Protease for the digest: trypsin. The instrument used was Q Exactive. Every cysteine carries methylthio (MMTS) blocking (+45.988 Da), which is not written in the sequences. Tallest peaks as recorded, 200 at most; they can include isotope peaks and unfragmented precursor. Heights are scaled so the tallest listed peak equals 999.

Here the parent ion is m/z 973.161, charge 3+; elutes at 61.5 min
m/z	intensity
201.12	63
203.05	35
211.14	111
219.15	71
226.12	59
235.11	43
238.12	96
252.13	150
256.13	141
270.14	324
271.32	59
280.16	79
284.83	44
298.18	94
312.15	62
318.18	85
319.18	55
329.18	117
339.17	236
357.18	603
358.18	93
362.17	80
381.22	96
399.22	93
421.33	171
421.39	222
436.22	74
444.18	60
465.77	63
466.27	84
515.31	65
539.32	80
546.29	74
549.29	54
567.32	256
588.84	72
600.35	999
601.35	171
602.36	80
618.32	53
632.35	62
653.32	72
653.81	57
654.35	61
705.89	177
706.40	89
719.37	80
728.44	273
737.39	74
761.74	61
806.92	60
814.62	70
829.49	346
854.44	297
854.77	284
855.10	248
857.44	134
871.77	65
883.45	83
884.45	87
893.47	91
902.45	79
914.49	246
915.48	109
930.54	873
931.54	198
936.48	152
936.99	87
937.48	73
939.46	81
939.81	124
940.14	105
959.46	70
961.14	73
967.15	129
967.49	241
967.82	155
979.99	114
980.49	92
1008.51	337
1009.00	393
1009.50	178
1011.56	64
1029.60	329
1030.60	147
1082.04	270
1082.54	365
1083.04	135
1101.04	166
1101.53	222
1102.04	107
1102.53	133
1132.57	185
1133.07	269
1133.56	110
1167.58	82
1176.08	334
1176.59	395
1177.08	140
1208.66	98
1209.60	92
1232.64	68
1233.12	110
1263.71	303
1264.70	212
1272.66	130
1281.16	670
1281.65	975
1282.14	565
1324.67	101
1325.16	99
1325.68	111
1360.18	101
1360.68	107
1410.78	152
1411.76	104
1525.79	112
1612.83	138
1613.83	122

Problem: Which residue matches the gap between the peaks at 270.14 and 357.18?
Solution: Observed 87.04, residue mass 87.03, matched to serine (S).

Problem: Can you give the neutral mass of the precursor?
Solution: 2916.461 Da; that is (m/z − 1.00728) times 3.

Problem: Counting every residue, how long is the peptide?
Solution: Its length is 28 residues.

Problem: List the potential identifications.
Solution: TPASPLSTFGSSATSDFSFVTTKPTQVR - very high, 99%

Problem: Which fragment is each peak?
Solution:
y5 600.35
y24^2 iso1 1281.65
y8 930.54
y24^2 1281.16
b4 357.18
y24^2 iso2 1282.14
y19^2 iso1 1009.00
y20^2 iso1 1082.54
y7 829.49
y19^2 1008.51
y22^2 1176.08
y9 1029.60
b3 270.14
y11 1263.71
y6 728.44
y20^2 1082.04
y21^2 iso1 1133.07
b6 567.32
parent-H2O^3 iso1 967.49
b4-H2O 339.17
y11 iso1 1264.70
y8 iso1 931.54
y21^2 1132.57
y19^2 iso2 1009.50
y12^2 705.89
y5 iso1 601.35
parent-H2O^3 iso2 967.82
y12 1410.78
y17^2 936.48
b3-H2O 252.13
internal PAS 256.13
y14 1612.83
y20^2 iso2 1083.04
y15^2 857.44
y24-NH3^2 1272.66
parent-H2O^3 967.15
y14 iso1 1613.83
a4 329.18
y18^2 979.99
y13 1525.79
internal PL 211.14
y26^2 iso1 1360.68
y25^2 1324.67
y26^2 1360.18
y25^2 iso1 1325.16
internal PAS-H2O 238.12
internal SPL 298.18
b4 iso1 358.18
internal PLST 399.22
y18^2 iso1 980.49
b9-H2O 884.45
y22-NH3^2 1167.58
a6 539.32
y5 iso2 602.36
internal SPL-H2O 280.16
b9 902.45
b5-H2O 436.22
b8-H2O 737.39
y10^2 588.84
y23^2 1232.64
y9^2 515.31
internal LS 201.12
y8^2 465.77
y11^2 632.35
b7 654.35
y14^2 806.92
b6-H2O 549.29
internal FS 235.11

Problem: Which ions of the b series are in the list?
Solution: b3, b4, b6, b7 and b9.

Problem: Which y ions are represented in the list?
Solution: y5, y6, y7, y8, y9, y10, y11, y12, y13, y14, y15, y17, y18, y19, y20, y21, y22, y23, y24, y25 and y26.

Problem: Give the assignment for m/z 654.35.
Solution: m/z 654.35 is labelled b7, which refers to the first 7 residues (TPASPLS), charge 1+.